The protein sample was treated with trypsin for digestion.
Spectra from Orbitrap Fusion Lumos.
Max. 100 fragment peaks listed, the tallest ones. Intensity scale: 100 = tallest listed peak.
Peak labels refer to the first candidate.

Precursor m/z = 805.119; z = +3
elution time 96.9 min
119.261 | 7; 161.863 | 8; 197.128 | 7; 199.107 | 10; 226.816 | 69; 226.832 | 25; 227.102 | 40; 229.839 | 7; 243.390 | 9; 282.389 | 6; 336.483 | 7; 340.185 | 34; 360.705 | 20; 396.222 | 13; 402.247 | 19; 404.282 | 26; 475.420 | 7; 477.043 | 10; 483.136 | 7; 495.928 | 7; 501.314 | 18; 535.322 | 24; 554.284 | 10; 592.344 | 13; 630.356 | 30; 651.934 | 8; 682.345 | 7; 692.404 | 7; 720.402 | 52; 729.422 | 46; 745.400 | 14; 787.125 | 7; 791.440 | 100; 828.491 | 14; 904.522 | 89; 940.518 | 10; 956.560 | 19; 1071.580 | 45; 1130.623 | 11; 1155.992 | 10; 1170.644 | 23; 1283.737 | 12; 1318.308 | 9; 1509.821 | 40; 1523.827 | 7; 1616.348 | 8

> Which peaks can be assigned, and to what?
internal PE-CO: 199.11
internal PE: 227.10
internal LPE: 340.19
y3: 402.25
b1: 404.28
y4: 501.31
b2: 535.32
internal PELVD: 554.28
b3: 592.34
y5: 630.36
a4: 692.40
b4: 720.40
y6: 729.42
b5: 791.44
y7: 828.49
b6: 904.52
y8: 956.56
y9: 1071.58
b8: 1130.62
y10: 1170.64
y11: 1283.74
y13: 1509.82

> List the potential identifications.
1. [TMTpro]-VMGQALPELVDQVVEVVQR | 0.99

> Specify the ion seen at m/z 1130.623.
The ion b8 gives the peak at m/z 1130.623; it corresponds to the first 8 residues (VMGQALPE), charge 1+.

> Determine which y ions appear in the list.
y3, y4, y5, y6, y7, y8, y9, y10, y11 and y13.

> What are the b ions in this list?
b1, b2, b3, b4, b5, b6 and b8.